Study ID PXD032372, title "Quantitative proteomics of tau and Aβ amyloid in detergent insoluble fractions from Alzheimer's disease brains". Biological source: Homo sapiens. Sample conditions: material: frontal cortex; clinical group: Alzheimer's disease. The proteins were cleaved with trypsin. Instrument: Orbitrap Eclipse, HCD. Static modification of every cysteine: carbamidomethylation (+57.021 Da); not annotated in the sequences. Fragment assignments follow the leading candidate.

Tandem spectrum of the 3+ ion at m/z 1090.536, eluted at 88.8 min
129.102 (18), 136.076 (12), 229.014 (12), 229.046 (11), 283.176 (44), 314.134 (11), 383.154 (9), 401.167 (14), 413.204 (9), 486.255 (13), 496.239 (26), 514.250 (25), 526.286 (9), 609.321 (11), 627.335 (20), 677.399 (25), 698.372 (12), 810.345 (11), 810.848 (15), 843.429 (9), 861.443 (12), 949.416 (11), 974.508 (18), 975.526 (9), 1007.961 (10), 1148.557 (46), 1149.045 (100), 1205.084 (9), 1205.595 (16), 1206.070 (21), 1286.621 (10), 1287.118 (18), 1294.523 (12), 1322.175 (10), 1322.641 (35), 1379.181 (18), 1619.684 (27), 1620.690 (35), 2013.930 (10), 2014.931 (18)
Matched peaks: 949.416 y8 | 1294.523 y11 | 1619.684 y14 | 810.345 y14 2+ | 2013.930 y18 | 1148.557 y21 2+ | 1205.084 y22 2+ | 1286.621 y23 2+ | 314.134 b3 | 401.167 b4 | 514.250 b5 | 627.335 b6 | 698.372 b7 | 861.443 b8 | 974.508 b9 | 129.102 y1-H2O | 383.154 b4-H2O | 496.239 b5-H2O | 609.321 b6-H2O | 843.429 b8-H2O | 486.255 a5 | 283.176 PGK internal | 413.204 PDSL internal | 526.286 PDSLI internal | 136.076 immonium Y | 810.848 y14 2+ iso1 | 1205.595 y22 2+ iso1 | 1287.118 y23 2+ iso1 | 1620.690 y14 iso1 | 2014.931 y18 iso1
Candidate sequences: {"TPDSLIAYIPGKPSPIPEVSEESEEEEQAK": "fairly confident"}
Matched intensity: 67% | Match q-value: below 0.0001 | Protein match: Ankyrin-3 (ANK3, Q12955) | Measured neutral mass: 3268.586 Da | Residues the ladder does not order: T1-D3, P10-K12, P13-I16, P17-V19, S20-E22, S23-K30